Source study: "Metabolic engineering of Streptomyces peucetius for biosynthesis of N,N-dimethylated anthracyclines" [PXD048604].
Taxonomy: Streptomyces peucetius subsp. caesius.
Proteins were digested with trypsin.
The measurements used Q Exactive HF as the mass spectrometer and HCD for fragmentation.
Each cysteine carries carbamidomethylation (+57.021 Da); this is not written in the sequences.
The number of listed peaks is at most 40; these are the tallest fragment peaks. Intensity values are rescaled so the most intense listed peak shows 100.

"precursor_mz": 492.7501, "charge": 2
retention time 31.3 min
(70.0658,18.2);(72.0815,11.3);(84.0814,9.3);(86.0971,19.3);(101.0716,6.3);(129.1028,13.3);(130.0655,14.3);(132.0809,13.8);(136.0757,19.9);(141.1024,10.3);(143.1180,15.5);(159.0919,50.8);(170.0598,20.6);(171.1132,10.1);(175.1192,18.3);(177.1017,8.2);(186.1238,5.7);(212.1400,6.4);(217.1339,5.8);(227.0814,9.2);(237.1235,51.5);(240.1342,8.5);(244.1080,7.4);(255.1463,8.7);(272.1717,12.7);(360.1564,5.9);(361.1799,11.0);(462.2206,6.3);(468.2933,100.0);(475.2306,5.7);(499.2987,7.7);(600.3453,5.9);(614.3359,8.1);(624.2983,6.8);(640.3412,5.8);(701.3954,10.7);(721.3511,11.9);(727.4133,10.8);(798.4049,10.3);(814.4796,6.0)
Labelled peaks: 70.0658 -> imm(P), 72.0815 -> imm(V), 159.0919 -> imm(W), 175.1192 -> y1, 244.1080 -> b2, 255.1463 -> y2-17, 272.1717 -> y2, 468.2933 -> y4, 640.3412 -> y6, 798.4049 -> y8
Best candidate: WGTGDPVPR
Match probability: 99%
Alternative assignments: nothing close
Modified residues: none | Elemental formula: C44H65N13O13 | Calculated monoisotopic mass: 983.4825 Da | Precursor mass error: +3.2 ppm | Protein match: Methyltransferase (OGH68_09165, A0ABY6I3S8) | Species: Streptomyces peucetius | Order not shown by the fragments: G4-D5, P6-V7